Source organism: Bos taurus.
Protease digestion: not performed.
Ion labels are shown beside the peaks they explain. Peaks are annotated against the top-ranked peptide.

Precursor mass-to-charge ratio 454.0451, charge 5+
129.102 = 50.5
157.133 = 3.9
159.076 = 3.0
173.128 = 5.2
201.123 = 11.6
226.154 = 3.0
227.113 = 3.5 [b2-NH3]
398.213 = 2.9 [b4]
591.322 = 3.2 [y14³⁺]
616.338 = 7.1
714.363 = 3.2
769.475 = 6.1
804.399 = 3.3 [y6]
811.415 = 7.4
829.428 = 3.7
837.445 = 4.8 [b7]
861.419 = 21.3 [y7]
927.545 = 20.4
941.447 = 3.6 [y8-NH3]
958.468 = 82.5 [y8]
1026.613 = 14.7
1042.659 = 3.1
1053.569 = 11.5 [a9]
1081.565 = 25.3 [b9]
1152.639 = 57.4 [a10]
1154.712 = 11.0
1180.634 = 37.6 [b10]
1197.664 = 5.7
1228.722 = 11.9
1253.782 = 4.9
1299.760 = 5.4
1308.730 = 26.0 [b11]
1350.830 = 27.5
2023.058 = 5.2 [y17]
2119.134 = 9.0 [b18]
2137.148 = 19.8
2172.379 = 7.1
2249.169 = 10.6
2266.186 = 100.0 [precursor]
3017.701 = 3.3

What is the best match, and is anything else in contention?
SRPGPWRPFVKPGGWREKE 99%

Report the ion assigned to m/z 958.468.
m/z 958.468 is identified as y8, representing the last 8 residues (PGGWREKE), charge 1+.